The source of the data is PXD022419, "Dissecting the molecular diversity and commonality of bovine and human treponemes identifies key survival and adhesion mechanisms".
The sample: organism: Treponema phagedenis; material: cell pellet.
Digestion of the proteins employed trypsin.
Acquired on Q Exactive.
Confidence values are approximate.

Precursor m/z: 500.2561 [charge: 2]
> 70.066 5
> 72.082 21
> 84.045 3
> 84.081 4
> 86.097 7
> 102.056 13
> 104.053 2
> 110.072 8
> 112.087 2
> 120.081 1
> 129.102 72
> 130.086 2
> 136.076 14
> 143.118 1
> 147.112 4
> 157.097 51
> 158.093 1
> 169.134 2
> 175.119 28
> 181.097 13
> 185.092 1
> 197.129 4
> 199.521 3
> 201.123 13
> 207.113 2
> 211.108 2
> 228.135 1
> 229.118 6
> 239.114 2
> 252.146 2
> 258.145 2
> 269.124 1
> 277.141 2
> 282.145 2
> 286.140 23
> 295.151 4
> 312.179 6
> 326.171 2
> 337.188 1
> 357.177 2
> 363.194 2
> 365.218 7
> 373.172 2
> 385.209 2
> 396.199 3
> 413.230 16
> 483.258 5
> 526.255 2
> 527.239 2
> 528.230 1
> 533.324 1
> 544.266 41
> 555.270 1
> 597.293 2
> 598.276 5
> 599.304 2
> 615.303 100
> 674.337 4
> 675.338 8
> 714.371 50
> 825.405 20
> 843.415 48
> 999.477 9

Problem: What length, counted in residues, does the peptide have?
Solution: Residues: 9.

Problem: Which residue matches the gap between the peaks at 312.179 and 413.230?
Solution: The residue mass of threonine (T) is 101.048, which matches the gap of 101.051.

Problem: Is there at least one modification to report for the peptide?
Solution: No, none.

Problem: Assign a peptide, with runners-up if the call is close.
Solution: {"GVEVAMTHR": 0.99}

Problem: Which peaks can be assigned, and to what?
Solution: imm. V (72.082), imm. E-18 (84.045), imm. E (102.056), imm. M (104.053), imm. H (110.072), imm. R-17 (112.087), a2 (129.102), b2 (157.097), y1-17 (158.093), y1 (175.119), internal VE-28 (201.123), internal VE-18 (211.108), internal VE (229.118), internal TH (239.114), a3 (258.145), b3 (286.140), y2-17 (295.151), y2 (312.179), b4 (385.209), y3-17 (396.199), y3 (413.230), y4-18 (526.255), y4-17 (527.239), y4 (544.266), y5-18 (597.293), y5-17 (598.276), y5 (615.303), y6 (714.371), y7 (843.415)

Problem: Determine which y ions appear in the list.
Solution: y1, y2, y3, y4, y5, y6 and y7.

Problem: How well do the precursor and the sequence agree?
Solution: The theoretical m/z is 500.2557, which gives an error of +0.9 ppm.

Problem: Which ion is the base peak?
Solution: The ion observed at m/z 615.303 is y5. It represents the last 5 residues (AMTHR), charge 1+.

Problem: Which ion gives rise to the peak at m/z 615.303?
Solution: m/z: 615.303 | Ion: y5 | Description: the last 5 residues (AMTHR), charge 1+